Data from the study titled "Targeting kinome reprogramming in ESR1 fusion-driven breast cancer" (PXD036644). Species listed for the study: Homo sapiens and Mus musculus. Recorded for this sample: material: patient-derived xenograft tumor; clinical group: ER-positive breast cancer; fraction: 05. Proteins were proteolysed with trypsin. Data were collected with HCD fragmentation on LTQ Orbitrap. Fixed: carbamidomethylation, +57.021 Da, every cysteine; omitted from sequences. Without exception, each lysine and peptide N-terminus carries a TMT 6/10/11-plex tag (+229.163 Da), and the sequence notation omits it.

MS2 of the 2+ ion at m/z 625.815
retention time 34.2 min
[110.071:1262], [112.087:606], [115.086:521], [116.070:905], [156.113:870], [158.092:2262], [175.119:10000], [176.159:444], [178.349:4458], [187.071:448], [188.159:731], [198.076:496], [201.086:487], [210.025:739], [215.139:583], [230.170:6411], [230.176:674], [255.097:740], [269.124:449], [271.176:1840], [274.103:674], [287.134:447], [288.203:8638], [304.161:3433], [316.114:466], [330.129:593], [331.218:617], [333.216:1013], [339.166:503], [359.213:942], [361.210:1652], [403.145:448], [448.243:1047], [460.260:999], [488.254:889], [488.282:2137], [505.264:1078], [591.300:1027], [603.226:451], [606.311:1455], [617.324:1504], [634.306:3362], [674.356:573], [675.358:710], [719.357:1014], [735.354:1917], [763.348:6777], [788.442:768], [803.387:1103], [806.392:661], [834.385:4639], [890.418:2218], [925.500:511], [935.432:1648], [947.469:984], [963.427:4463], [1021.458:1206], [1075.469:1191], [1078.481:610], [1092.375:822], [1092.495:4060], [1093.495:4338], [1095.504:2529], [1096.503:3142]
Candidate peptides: {"MSGEEAEIR": "99%"}
Elemental formula: C48[13C]4H88N13[15N]O19S
Calculated mass: 1249.6175 Da
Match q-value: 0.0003
Species: Mus musculus
Precursor neutral mass: 1249.615 Da
Order taken from the database: none
Fragment assignments:
175.119,y1+
288.203,y2+
763.348,b5+
230.170,tag ion
834.385,b6+
963.427,b7+
634.306,b4+
158.092,y1-NH3+
890.418,y8+
488.282,y4+
735.354,a5+
271.176,y2-NH3+
361.210,b1+
935.432,a7+
617.324,y5+
606.311,a4+
803.387,y7+
505.264,b3+
448.243,b2+
333.216,a1+
274.103,internal-SGE
806.392,a6+
112.087,immonium R-NH3
330.129,internal-EEA
201.086,internal-EA
316.114,internal-GEE
403.145,internal-SGEE
187.071,internal-GE